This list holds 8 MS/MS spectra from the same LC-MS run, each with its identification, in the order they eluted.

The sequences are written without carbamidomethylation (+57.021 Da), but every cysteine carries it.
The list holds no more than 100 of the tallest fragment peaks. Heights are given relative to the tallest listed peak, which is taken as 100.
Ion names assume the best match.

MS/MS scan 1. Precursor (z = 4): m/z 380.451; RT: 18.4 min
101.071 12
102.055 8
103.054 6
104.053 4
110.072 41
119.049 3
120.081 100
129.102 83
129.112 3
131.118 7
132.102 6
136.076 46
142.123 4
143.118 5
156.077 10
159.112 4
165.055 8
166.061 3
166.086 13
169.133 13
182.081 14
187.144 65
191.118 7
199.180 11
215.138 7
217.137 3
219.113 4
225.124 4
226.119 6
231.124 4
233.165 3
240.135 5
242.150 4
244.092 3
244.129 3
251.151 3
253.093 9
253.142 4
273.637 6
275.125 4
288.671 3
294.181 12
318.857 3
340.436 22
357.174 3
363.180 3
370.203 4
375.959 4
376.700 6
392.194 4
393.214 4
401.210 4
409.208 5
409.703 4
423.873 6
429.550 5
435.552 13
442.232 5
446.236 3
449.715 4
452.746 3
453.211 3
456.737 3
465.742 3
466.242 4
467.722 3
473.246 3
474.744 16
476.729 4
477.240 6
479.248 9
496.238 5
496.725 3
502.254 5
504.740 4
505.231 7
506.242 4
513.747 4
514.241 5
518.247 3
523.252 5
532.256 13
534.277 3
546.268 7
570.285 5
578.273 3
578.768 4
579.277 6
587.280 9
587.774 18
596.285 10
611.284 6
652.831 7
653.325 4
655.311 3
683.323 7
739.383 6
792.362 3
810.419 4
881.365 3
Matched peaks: 166.086 -> y1, 294.181 -> y2, 409.208 -> y3, 546.268 -> y4, 273.637 -> y4^2, 683.323 -> y5, 474.744 -> y7^2, 532.256 -> y8^2, 596.285 -> y9^2, 652.831 -> y10^2, 435.552 -> y10^3, 473.246 -> y11^3, 215.138 -> b2, 465.742 -> y7-H2O^2, 523.252 -> y8-H2O^2, 587.280 -> y9-H2O^2, 587.774 -> y9-NH3^2, 187.144 -> a2, 242.150 -> internal LQ, 244.092 -> internal QD, 244.129 -> internal DK, 253.093 -> internal DH, 275.125 -> internal HH, 357.174 -> internal LQD, 518.247 -> internal DHKH, 101.071 -> Q immonium, 110.072 -> H immonium, 120.081 -> F immonium
Proposed sequence: TLLQDHKHHDKF
Probability correct: 99%
Modified residues: none; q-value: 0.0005; Specificity: one end was not made by the enzyme

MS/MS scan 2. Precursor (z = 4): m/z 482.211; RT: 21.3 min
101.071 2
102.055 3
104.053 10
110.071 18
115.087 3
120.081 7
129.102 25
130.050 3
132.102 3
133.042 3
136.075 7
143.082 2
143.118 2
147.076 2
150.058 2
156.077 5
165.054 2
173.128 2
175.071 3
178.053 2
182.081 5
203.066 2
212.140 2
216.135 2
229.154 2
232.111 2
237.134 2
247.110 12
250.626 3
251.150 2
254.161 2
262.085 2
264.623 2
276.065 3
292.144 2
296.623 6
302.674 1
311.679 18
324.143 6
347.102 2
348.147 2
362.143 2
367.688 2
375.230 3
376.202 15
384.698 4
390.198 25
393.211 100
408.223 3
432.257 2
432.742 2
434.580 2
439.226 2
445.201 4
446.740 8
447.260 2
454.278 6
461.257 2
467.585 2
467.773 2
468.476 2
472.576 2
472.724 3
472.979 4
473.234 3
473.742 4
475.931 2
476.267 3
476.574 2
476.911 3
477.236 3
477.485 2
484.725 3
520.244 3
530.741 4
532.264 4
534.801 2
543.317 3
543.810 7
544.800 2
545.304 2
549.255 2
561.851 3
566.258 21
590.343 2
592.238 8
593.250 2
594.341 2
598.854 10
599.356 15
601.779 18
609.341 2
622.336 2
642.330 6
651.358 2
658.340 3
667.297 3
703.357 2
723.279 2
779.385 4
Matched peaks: 182.081 -> y1, 532.264 -> y4, 393.211 -> y6^2, 530.741 -> y8^2, 566.258 -> y9^2, 601.779 -> y10^2, 667.297 -> y11^2, 203.066 -> b2, 445.201 -> b4, 592.238 -> b5, 296.623 -> b5^2, 723.279 -> b6, 362.143 -> b6^2, 384.698 -> y6-NH3^2, 175.071 -> a2, 115.087 -> internal AA-CO, 143.082 -> internal AA, 216.135 -> internal SK, 254.161 -> internal PR, 262.085 -> internal NM[Oxidation], 276.065 -> internal CD, 347.102 -> internal ACD, 104.053 -> M immonium, 110.071 -> H immonium, 133.042 -> C(cam) immonium, 136.075 -> Y immonium
Proposed sequence: DSKNM[Oxidation]MAACDPRHGRY isolated at M+1
Probability correct: 99%
Modified residues: oxidation on M5; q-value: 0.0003

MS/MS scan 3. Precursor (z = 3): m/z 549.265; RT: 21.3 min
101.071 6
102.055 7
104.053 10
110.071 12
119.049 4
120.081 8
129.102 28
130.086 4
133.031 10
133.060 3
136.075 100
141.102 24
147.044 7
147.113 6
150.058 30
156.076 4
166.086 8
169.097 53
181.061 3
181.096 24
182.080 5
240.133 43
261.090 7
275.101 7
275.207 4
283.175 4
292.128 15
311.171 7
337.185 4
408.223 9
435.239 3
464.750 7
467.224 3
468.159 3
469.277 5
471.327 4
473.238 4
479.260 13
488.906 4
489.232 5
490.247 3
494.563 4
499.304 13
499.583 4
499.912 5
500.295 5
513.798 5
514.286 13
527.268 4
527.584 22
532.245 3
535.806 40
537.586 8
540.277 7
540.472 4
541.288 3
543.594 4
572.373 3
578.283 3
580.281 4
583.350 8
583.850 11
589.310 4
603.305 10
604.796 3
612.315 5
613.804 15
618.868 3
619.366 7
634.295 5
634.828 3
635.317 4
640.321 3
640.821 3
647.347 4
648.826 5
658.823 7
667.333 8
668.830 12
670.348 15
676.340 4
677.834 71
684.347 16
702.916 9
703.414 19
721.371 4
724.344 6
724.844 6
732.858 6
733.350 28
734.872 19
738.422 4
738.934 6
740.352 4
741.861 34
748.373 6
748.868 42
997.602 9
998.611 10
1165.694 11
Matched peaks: 150.058 -> y1, 634.295 -> y6, 578.283 -> y10^2, 613.804 -> y11^2, 677.834 -> y12^2, 741.861 -> y13^2, 292.128 -> b2, 648.826 -> b11^2, 684.347 -> b12^2, 748.868 -> b13^2, 261.090 -> y2-H2O, 668.830 -> y12-H2O^2, 732.858 -> y13-H2O^2, 733.350 -> y13-NH3^2, 275.101 -> b2-NH3, 604.796 -> b10-NH3^2, 640.321 -> b11-NH3^2, 740.352 -> b13-NH3^2, 543.594 -> precursor-NH3^3, 101.071 -> Q immonium, 102.055 -> E immonium, 104.053 -> M immonium, 110.071 -> H immonium, 136.075 -> Y immonium, 640.821 -> b11-NH3^2 M+1
Proposed sequence: YQQARLHDRGAAEM
Probability correct: 99%
Modified residues: none; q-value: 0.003; Specificity: one end was not made by the enzyme

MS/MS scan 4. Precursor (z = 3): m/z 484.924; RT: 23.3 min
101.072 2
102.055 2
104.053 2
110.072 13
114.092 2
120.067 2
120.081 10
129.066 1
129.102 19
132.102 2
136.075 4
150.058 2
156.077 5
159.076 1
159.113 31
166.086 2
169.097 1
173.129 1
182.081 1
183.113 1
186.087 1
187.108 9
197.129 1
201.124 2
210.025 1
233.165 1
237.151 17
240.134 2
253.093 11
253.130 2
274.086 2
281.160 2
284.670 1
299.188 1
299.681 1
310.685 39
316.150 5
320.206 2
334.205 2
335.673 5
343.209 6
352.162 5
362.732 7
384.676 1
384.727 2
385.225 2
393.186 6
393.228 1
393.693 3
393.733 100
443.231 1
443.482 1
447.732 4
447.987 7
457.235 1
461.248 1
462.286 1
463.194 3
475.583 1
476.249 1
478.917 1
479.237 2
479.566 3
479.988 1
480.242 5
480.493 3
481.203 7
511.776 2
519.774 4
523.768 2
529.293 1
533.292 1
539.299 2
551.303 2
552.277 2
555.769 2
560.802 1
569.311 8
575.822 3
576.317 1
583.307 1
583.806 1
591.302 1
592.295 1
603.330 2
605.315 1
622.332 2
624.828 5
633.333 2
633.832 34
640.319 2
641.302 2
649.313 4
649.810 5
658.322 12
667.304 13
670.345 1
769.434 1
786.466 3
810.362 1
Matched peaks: 120.067 -> y1, 786.466 -> y7, 393.733 -> y7^2, 519.774 -> y9^2, 569.311 -> y10^2, 633.832 -> y11^2, 187.108 -> b2, 316.150 -> b3, 552.277 -> b5, 667.304 -> b6, 102.055 -> y1-H2O, 201.124 -> y2-H2O, 769.434 -> y7-NH3, 384.727 -> y7-H2O^2, 560.802 -> y10-NH3^2, 624.828 -> y11-H2O^2, 169.097 -> b2-H2O, 159.113 -> a2, 478.917 -> precursor-H2O^3, 159.076 -> internal AS, 253.093 -> internal HD, 352.162 -> internal VHD, 481.203 -> internal EVHD, 110.072 -> H immonium
Proposed sequence: SVEVHDPRRASVT
Probability correct: 99%
Modified residues: none; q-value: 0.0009; Specificity: one end was not made by the enzyme

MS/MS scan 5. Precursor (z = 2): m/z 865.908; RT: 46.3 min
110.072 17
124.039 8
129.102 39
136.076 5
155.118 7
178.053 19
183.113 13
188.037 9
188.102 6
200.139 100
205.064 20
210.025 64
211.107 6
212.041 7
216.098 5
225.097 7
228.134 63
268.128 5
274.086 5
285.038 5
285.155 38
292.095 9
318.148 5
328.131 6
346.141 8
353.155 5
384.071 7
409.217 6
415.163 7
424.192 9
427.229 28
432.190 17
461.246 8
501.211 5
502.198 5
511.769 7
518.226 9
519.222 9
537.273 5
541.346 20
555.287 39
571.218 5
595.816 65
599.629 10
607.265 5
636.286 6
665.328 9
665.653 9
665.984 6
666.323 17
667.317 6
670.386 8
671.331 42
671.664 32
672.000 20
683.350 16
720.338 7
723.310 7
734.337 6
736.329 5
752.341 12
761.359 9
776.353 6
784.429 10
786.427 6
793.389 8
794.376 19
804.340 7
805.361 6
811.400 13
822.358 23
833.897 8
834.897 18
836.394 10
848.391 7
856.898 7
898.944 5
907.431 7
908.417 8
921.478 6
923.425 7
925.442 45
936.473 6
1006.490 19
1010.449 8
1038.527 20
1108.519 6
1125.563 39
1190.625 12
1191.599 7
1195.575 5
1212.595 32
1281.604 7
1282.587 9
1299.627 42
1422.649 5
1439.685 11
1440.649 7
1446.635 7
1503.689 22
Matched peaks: 427.229 -> y4, 555.287 -> y6, 683.350 -> y7, 811.400 -> y8, 925.442 -> y9, 1038.527 -> y10, 1125.563 -> y11, 1212.595 -> y12, 1299.627 -> y13, 1503.689 -> y15, 752.341 -> y15^2, 228.134 -> b2, 285.155 -> b3, 432.190 -> b4, 519.222 -> b5, 409.217 -> y4-H2O, 537.273 -> y6-H2O, 665.328 -> y7-H2O, 666.323 -> y7-NH3, 793.389 -> y8-H2O, 794.376 -> y8-NH3, 907.431 -> y9-H2O, 908.417 -> y9-NH3, 1195.575 -> y12-NH3, 1281.604 -> y13-H2O, 1439.685 -> y15-CH4SO, 211.107 -> b2-NH3, 268.128 -> b3-NH3, 415.163 -> b4-NH3, 501.211 -> b5-H2O, 502.198 -> b5-NH3, 200.139 -> a2, 856.898 -> precursor-H2O^2, 205.064 -> internal GM[Oxidation], 225.097 -> internal HS, 274.086 -> internal GM[Oxidation]S-H2O, 292.095 -> internal GM[Oxidation]S, 318.148 -> internal LGM[Oxidation], 353.155 -> internal GAHS, 110.072 -> H immonium
Proposed sequence: NLGM[Oxidation]SSSLNQQGAHSAL
Probability correct: 99%
Modified residues: oxidation on M4; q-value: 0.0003; Specificity: one end was not made by the enzyme

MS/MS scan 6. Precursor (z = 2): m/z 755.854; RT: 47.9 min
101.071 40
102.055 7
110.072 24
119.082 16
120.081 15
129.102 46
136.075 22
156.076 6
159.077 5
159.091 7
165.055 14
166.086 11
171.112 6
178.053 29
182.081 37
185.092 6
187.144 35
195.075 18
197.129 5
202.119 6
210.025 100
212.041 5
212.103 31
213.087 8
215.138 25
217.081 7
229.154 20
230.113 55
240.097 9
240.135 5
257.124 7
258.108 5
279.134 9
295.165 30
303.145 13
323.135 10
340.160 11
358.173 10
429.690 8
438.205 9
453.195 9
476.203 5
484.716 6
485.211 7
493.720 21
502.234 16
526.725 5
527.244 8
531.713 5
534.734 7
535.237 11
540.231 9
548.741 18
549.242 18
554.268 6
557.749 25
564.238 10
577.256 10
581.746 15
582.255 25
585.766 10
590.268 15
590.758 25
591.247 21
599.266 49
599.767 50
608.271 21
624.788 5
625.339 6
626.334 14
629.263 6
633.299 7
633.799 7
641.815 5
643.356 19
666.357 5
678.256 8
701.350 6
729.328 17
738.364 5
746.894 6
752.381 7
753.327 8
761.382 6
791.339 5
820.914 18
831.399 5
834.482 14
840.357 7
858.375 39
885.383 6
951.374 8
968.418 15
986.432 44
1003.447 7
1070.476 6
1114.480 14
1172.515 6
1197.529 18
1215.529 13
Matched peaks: 182.081 -> y1, 295.165 -> y2, 230.113 -> b2, 358.173 -> b3, 729.328 -> b6, 858.375 -> b7, 429.690 -> b7^2, 986.432 -> b8, 493.720 -> b8^2, 1114.480 -> b9, 557.749 -> b9^2, 1215.529 -> b10, 608.271 -> b10^2, 212.103 -> b2-H2O, 213.087 -> b2-NH3, 340.160 -> b3-H2O, 840.357 -> b7-H2O, 968.418 -> b8-H2O, 484.716 -> b8-H2O^2, 485.211 -> b8-NH3^2, 548.741 -> b9-H2O^2, 1197.529 -> b10-H2O, 599.266 -> b10-H2O^2, 202.119 -> a2, 187.144 -> internal TL-CO, 197.129 -> internal TL-H2O, 215.138 -> internal TL, 240.097 -> internal EQ-H2O, 257.124 -> internal QQ, 258.108 -> internal EQ, 101.071 -> Q immonium, 102.055 -> E immonium, 110.072 -> H immonium, 120.081 -> F immonium, 136.075 -> Y immonium, 549.242 -> b9-H2O^2 M+1, 599.767 -> b10-H2O^2 M+1
Proposed sequence: TQQSHFEQQTLY isolated at M+1
Probability correct: 99%
Modified residues: none; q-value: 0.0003

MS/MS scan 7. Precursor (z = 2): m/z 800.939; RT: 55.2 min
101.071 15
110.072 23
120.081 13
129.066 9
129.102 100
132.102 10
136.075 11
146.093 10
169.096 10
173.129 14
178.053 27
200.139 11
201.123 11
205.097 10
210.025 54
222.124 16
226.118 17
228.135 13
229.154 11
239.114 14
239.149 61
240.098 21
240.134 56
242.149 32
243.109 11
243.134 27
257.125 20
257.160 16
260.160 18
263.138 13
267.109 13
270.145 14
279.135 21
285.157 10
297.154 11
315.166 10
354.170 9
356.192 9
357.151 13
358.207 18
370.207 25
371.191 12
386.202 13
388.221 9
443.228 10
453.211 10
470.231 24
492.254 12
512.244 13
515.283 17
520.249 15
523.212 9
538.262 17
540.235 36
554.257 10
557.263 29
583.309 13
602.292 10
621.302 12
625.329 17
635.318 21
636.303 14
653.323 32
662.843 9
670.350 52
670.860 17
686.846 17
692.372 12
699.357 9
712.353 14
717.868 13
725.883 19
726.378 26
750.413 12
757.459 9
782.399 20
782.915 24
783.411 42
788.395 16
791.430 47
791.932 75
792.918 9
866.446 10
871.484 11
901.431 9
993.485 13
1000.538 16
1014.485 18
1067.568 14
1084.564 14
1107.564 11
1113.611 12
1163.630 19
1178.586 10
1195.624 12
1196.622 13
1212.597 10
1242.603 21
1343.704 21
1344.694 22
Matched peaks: 132.102 -> y1, 260.160 -> y2, 388.221 -> y3, 757.459 -> y6, 1000.538 -> y8, 1113.611 -> y9, 1343.704 -> y11, 257.160 -> b2, 358.207 -> b3, 670.860 -> b11^2, 242.149 -> y2-H2O, 243.134 -> y2-NH3, 370.207 -> y3-H2O, 371.191 -> y3-NH3, 492.254 -> y8-NH3^2, 239.149 -> b2-H2O, 240.134 -> b2-NH3, 583.309 -> b5-NH3, 712.353 -> b6-NH3, 356.192 -> b6-H2O^2, 1067.568 -> b9-NH3, 1195.624 -> b10-NH3, 725.883 -> b12-H2O^2, 726.378 -> b12-NH3^2, 101.071 -> a1, 791.430 -> precursor-H2O^2, 791.932 -> precursor-NH3^2, 1196.622 -> b10-NH3 M+1
Proposed sequence: QKTELENKLQQQL isolated at M+1
Probability correct: 99%
Modified residues: none; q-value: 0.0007

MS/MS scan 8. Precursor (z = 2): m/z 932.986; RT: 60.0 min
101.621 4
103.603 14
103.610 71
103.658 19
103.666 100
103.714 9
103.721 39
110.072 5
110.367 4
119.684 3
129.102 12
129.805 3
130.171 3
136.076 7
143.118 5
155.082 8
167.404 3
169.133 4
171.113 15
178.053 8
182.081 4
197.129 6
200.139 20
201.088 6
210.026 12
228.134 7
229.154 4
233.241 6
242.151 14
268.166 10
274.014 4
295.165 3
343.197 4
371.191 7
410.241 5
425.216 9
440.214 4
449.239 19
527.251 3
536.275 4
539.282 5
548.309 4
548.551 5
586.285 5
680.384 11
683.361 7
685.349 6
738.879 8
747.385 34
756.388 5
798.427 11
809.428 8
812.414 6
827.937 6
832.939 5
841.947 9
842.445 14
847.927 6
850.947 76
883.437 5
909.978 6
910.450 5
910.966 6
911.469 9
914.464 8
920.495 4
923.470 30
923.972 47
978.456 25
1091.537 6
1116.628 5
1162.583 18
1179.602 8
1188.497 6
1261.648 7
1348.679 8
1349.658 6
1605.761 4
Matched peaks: 182.081 -> y1, 425.216 -> y3, 680.384 -> y5, 809.428 -> y6, 1179.602 -> y10, 683.361 -> y12^2, 747.385 -> y13^2, 171.113 -> b2, 242.151 -> b3, 371.191 -> b4, 586.285 -> b6, 685.349 -> b7, 756.388 -> b8, 798.427 -> b15^2, 841.947 -> b16^2, 978.456 -> y8-NH3, 1091.537 -> y9-NH3, 1162.583 -> y10-NH3, 1261.648 -> y11-NH3, 1348.679 -> y12-NH3, 738.879 -> y13-NH3^2, 1605.761 -> y14-NH3, 832.939 -> b16-H2O^2, 143.118 -> a2, 343.197 -> a4, 923.470 -> precursor-H2O^2, 923.972 -> precursor-NH3^2, 136.076 -> Y immonium, 842.445 -> b16^2 M+1
Proposed sequence: VAAEQSVALGEEVRRSY isolated at M+1
Probability correct: 99%
Modified residues: none; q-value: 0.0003

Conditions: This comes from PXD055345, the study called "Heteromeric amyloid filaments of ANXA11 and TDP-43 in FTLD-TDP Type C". The sample derives from Homo sapiens. Sample conditions: material: prefrontal cortex, sarkosyl-insoluble filament extract; clinical group: FTLD-TDP type C; extract: sarkosyl-insoluble, chymotrypsin digest; fraction: 2. Enzyme used for proteolysis: chymotrypsin. For these measurements the instrument was Q Exactive Plus and fragmentation was done by HCD.